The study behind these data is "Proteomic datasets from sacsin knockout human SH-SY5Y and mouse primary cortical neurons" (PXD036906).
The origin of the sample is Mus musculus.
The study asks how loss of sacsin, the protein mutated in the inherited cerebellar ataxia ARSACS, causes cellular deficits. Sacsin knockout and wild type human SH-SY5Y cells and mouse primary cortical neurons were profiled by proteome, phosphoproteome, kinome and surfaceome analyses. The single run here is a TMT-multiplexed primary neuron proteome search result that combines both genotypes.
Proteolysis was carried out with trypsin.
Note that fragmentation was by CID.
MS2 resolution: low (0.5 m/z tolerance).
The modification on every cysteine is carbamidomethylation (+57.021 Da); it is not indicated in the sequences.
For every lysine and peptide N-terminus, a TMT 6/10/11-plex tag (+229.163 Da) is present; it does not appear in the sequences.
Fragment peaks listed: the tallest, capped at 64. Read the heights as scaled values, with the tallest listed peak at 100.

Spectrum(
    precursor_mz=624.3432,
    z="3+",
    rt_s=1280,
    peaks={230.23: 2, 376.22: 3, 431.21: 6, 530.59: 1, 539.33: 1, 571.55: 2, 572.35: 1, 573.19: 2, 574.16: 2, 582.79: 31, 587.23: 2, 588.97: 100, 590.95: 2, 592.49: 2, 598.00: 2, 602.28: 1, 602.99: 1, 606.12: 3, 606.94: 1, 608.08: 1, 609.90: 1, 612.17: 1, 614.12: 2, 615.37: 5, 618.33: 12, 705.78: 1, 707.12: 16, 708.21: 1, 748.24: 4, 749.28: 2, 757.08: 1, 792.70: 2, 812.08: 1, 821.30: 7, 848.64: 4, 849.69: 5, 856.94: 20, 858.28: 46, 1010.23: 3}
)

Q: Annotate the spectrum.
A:
376.22 y1 +K
431.21 y3^2 +QK
582.79 y6^2 +SSE
707.12 b5
1010.23 b8 +SSE
748.24 b10^2 +QK
618.33 p-H2O^3
708.21 b5 M+1

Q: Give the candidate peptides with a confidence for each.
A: GSSMDSSEQKK
Confidence in the match: very strong, 99%

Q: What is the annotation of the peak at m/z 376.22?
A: The peak at m/z 376.22 is the ion y1, which here means the last residue (K), charge 1+.